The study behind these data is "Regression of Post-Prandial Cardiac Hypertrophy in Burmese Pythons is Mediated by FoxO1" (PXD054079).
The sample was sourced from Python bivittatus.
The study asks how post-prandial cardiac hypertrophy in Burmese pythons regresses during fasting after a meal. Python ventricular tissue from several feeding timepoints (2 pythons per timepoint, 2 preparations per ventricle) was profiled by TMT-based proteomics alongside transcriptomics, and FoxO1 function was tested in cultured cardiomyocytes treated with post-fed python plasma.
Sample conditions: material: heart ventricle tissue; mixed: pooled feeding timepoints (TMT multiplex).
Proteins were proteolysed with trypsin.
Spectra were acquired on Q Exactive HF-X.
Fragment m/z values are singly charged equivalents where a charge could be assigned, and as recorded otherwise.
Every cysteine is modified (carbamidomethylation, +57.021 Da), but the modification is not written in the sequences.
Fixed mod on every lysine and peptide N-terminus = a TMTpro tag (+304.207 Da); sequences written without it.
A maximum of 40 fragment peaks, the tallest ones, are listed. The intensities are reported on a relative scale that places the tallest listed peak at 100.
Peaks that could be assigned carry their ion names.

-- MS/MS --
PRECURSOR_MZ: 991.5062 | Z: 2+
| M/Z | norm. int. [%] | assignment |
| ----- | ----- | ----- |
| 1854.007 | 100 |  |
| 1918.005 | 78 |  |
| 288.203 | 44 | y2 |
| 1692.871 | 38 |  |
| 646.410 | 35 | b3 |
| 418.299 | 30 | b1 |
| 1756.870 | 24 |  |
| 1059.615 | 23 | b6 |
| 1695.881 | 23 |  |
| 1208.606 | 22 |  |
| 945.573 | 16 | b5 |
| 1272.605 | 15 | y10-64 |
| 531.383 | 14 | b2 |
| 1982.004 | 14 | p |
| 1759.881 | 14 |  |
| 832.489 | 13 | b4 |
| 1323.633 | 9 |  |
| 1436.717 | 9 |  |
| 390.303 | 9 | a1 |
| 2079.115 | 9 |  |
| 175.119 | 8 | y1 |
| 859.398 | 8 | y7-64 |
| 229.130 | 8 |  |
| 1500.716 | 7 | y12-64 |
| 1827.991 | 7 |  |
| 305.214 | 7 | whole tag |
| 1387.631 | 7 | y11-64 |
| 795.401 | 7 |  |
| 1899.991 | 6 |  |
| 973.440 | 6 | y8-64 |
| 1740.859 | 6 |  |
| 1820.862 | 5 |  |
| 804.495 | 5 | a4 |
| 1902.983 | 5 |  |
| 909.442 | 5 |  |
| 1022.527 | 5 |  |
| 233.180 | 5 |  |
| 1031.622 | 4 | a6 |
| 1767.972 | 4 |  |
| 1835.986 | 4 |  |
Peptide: LIDWLNPEM(ox)M(ox)DLR - 99%
Modified residues: oxidation on M9 and oxidation on M10 | Molecular formula: C81[13C]7H141N19[15N]2O26S2 | Calculated monoisotopic mass: 1980.9974 Da | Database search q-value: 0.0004 | Precursor neutral mass: 1980.998 Da | Order not shown by the fragments: P7-D11